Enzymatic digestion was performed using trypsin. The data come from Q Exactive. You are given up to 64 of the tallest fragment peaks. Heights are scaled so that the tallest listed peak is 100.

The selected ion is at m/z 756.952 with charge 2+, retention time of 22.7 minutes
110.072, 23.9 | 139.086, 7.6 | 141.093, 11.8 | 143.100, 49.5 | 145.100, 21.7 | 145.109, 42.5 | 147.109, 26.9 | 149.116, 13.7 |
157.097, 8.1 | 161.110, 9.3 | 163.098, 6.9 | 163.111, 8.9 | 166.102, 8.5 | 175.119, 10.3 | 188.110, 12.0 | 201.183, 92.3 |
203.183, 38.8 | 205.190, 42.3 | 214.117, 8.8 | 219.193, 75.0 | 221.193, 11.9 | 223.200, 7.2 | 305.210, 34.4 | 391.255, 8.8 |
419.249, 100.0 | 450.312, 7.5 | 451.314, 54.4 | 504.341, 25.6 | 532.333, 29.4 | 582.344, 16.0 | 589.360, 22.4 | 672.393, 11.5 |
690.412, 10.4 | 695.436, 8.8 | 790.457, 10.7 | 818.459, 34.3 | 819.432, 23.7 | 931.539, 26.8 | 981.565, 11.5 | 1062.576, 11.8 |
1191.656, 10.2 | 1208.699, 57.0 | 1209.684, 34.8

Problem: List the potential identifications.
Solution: {"(+304.21)-NLGTQLMK(+304.21)": 0.99}

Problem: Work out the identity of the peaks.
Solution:
451.314	y1+ +K(+304.21)
582.344	y2+ +M
695.436	y3+ +L
981.565	y6+ +GTQ
419.249	b1+ +(+304.21)-N
532.333	b2+ +L
589.360	b3+ +G
690.412	b4+ +T
818.459	b5+ +Q
931.539	b6+ +L
1062.576	b7+ +M
672.393	b4-H2O+
391.255	a1+
504.341	a2+
305.210	cleaved tag

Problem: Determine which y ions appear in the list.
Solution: y1, y2, y3 and y6.

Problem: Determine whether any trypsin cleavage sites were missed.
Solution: None.

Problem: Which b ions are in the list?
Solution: b1, b2, b3, b4, b5, b6 and b7.

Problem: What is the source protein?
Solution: Integrin beta (ITGB1, A0A344UYH3), residues 158 to 165.